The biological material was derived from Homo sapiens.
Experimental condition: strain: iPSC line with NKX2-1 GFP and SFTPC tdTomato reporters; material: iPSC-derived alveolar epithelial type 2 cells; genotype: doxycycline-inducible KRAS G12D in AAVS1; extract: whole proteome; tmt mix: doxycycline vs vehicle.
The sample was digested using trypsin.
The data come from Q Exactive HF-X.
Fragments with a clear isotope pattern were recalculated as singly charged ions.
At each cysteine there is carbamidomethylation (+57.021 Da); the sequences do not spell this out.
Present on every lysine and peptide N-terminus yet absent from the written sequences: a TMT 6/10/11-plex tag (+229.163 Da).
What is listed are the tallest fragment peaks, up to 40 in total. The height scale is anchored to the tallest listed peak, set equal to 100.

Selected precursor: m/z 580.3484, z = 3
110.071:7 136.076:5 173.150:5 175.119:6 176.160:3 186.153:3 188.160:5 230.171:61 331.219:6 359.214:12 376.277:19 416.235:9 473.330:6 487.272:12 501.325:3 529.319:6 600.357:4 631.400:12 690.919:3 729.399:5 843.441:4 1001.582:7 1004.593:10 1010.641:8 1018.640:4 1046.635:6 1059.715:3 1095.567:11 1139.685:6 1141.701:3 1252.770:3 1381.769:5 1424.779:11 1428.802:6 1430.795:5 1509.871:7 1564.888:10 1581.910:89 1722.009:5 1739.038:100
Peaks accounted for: 376.277: y1 +K, 1010.641: y4 +NYK, 1139.685: y5 +E, 1252.770: y6 +I, 690.919: y7^2+ +Q, 359.214: b1 +E, 487.272: b2 +Q, 600.357: b3 +I, 729.399: b4 +E, 843.441: b5 +N, 331.219: a1, 1739.038: precursor, 136.076: Y immonium, 230.171: intact tag
Match: EQIENYKK [confident]
Formula: C70[13C]12H134N15[15N]3O22 | Calculated mass: 1738.0234 Da | From protein: Alpha-(1,6)-fucosyltransferase (FUT8, Q9BYC5) | Residues: 95-102 | Species: Homo sapiens | Neutral mass: 1738.023 Da | Order not shown by the fragments: Y6-K7